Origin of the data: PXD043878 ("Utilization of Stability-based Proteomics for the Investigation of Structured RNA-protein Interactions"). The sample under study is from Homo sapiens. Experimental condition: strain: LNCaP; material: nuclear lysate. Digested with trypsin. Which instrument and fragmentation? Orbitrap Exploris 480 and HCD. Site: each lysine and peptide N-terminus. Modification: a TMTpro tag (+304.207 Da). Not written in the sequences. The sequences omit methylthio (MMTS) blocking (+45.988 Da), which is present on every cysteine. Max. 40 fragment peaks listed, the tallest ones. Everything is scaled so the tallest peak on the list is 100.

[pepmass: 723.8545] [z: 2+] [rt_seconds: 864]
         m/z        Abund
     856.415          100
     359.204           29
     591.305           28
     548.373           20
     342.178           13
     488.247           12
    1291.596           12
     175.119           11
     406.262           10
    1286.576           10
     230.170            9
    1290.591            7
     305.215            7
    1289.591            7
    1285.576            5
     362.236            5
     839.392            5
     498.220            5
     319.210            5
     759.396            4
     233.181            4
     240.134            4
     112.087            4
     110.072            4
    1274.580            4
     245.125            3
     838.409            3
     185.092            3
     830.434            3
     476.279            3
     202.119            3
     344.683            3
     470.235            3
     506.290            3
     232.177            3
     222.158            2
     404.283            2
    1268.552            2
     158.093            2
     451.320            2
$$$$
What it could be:
* GNDPAAEEPSR (confidence 99%)
Bonds covered: 8 of 10; Taxon: Homo sapiens; Specificity: one end was not made by the enzyme
Peak identities: imm(R-NH3) = 112.087, y1-NH3 = 158.093, y1 = 175.119, internal-PS = 185.092, internal-PAA = 240.134, y2-NH3 = 245.125, intact tag = 305.215, y3-NH3 = 342.178, y3 = 359.204, b1 = 362.236, y4-H2O = 470.235, b2 = 476.279, y4 = 488.247, internal-PAAEE = 498.220, b3 = 591.305, b5 = 759.396, b6 = 830.434, y8-H2O = 838.409, y8-NH3 = 839.392, y8 = 856.415